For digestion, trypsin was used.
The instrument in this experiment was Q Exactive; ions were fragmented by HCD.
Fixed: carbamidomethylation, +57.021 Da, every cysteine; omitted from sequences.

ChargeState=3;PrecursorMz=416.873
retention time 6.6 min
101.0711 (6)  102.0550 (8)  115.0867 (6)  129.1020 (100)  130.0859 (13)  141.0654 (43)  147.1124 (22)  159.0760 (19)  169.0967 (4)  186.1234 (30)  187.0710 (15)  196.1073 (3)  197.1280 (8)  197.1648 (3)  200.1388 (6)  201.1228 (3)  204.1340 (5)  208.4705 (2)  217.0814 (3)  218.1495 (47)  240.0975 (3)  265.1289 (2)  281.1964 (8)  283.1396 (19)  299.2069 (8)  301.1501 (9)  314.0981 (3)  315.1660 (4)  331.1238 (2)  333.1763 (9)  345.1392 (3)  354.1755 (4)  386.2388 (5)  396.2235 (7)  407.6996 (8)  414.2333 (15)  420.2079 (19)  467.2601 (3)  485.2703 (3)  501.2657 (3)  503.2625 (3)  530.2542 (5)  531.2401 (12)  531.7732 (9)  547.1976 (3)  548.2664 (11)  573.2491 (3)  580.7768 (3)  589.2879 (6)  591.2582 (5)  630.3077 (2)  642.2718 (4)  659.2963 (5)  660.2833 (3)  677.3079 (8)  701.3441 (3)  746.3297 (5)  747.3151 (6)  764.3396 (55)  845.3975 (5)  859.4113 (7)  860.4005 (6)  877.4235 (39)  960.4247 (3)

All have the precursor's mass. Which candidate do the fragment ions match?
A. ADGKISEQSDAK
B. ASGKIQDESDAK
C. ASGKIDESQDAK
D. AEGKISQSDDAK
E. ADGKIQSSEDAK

Candidate A. Looking at matched b and y ions, we get 14 for A, 6 for B, 8 for C, 4 for D and 10 for E.

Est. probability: 99%
Peak labels: 147.1124 [y1] | 218.1495 [y2] | 333.1763 [y3] | 420.2079 [y4] | 548.2664 [y5] | 677.3079 [y6] | 764.3396 [y7] | 877.4235 [y8] | 503.2625 [y9 2+] | 531.7732 [y10 2+] | 589.2879 [y11 2+] | 187.0710 [b2] | 485.2703 [b5] | 701.3441 [b7] | 129.1020 [y1-H2O] | 130.0859 [y1-NH3] | 200.1388 [y2-H2O] | 201.1228 [y2-NH3] | 315.1660 [y3-H2O] | 530.2542 [y5-H2O] | 531.2401 [y5-NH3] | 659.2963 [y6-H2O] | 660.2833 [y6-NH3] | 746.3297 [y7-H2O] | 747.3151 [y7-NH3] | 859.4113 [y8-H2O] | 860.4005 [y8-NH3] | 580.7768 [y11-NH3 2+] | 354.1755 [b4-H2O] | 467.2601 [b5-H2O] | 159.0760 [a2] | 186.1234 [internal-GK] | 217.0814 [internal-SE] | 299.2069 [internal-GKI] | 301.1501 [internal-DGK] | 331.1238 [internal-QSD] | 345.1392 [internal-SEQ] | 386.2388 [internal-GKIS] | 414.2333 [internal-DGKI] | 101.0711 [immonium Q] | 102.0550 [immonium E]